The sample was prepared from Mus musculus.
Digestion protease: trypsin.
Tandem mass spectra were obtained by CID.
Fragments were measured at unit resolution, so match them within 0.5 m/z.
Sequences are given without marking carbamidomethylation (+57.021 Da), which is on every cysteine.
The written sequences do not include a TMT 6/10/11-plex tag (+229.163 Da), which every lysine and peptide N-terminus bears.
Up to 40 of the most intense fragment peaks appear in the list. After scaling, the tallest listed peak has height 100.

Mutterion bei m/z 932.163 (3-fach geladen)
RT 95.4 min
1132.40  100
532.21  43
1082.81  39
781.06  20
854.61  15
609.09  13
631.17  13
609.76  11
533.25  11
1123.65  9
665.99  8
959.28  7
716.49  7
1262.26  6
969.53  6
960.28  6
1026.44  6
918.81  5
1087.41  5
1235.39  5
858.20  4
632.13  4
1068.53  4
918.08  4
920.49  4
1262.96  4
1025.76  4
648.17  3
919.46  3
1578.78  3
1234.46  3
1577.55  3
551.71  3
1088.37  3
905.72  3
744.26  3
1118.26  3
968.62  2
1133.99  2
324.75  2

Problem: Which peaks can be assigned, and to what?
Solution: 532.21 y4; 631.17 y5 +V; 744.26 y6 +L; 858.20 y7 +N; 959.28 y8 +T; 1087.41 y9 +Q; 1234.46 y10 +F; 1577.55 y13 +LTE; 648.17 b3 +RFD; 324.75 b3++; 551.71 b8++; 609.09 b9++ +D; 665.99 b10++ +L; 716.49 b11++ +T; 781.06 b12++ +E; 854.61 b13++ +F; 1025.76 b16++ +QTN; 1082.81 b17++ +L; 1132.40 b18++ +V; 1262.26 b20++ +PY; 632.13 y5 M+1; 1088.37 y9 M+1

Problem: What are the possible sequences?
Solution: RFDGALNVDLTEFQTNLVPYPR
Reliability: 0.99

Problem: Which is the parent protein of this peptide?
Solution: Tubulin alpha-1A chain (Tuba1a, P68369), residues 243 to 264 (not unique: other genes encoding it, 7).